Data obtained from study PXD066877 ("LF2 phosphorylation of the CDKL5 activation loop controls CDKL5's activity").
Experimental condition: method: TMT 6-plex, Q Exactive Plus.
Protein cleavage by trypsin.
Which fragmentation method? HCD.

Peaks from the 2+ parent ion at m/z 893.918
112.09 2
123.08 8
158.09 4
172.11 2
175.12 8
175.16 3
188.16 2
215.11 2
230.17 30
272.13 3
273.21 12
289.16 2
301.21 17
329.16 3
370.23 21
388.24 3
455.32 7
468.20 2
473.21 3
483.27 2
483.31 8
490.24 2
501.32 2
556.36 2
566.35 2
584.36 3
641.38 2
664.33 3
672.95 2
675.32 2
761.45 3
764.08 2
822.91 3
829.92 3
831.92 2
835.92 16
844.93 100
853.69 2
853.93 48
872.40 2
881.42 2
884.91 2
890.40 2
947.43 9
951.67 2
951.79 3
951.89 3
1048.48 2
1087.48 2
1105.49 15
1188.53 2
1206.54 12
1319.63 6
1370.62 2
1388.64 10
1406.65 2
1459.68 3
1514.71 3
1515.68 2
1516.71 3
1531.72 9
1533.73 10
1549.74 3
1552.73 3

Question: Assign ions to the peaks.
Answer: y(1) = 175.12, y(3) = 289.16, y(6) = 490.24, y(9) = 675.32, y(12) = 890.40, y(13) = 947.43, y(14) = 1048.48, y(15) = 1105.49, y(16) = 1206.54, y(17) = 1319.63, b(1) = 301.21, b(2) = 468.20, y(1)-NH3 = 158.09, y(2)-NH3 = 215.11, y(3)-NH3 = 272.13, y(4)-NH3 = 329.16, y(6)-NH3 = 473.21, y(15)-H2O = 1087.48, y(16)-H2O = 1188.53, y(18)-H3PO4 = 1388.64, b(2)-H3PO4 = 370.23, b(3)-H3PO4 = 483.31, b(4)-H3PO4 = 584.36, b(4)-H2O = 664.33, b(5)-H3PO4 = 641.38, a(1) = 273.21, precursor-H3PO4++ = 844.93, precursor-H2O++ = 884.91, R-NH3 immonium = 112.09, intact tag = 230.17

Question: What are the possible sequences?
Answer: (tmt)-AS(ph)LTGTGGGTGGAGSGGGR
Assignment confidence: high, 99%